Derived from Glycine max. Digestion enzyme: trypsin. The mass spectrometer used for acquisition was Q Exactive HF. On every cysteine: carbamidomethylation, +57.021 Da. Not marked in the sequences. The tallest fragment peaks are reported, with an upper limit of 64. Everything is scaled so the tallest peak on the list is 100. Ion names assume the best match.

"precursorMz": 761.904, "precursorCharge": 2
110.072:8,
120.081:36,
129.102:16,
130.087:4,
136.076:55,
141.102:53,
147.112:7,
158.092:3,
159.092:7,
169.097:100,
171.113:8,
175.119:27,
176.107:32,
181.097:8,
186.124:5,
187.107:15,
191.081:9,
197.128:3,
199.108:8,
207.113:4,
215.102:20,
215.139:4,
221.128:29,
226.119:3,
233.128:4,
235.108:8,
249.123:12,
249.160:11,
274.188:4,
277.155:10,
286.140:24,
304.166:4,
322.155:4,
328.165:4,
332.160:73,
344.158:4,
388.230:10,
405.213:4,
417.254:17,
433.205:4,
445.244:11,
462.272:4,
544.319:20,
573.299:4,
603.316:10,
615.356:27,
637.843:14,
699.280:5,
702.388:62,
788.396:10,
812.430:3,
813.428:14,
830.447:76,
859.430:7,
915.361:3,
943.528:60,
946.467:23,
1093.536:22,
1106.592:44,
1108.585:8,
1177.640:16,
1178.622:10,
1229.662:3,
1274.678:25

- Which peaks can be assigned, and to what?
  imm F at 120.081, imm Y at 136.076, PA-CO internal at 141.102, y1-NH3 at 158.092, PA internal at 169.097, TP-CO internal at 171.113, y1 at 175.119, TP-H2O internal at 181.097, TP internal at 199.108, AY-CO internal at 207.113, a2 at 221.128, AY internal at 235.108, b2 at 249.123, YL-CO internal at 249.160, y2 at 274.188, YL internal at 277.155, b3-H2O at 328.165, PAY internal at 332.160, QSAG internal at 344.158, y3 at 388.230, YLQ internal at 405.213, TPAY internal at 433.205, PAYL internal at 445.244, y5 at 544.319, PAYLQ internal at 573.299, y6 at 615.356, y12²⁺ at 637.843, y7 at 702.388, y8-H2O at 812.430, y8 at 830.447, y9 at 943.528, y10 at 1106.592, y11 at 1177.640, y12 at 1274.678

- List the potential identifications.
  FTPAYLQSAGVNVR, 99%

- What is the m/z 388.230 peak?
  m/z 388.230 is y3: the last 3 residues (NVR), charge 1+.

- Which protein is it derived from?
  Sugar phosphate transporter domain-containing protein (LOC100804563, I1KCF1), residues 307 to 320 (shared; other genes: 2).

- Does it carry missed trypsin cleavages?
  None.

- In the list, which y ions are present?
  y1, y2, y3, y5, y6, y7, y8, y9, y10, y11 and y12.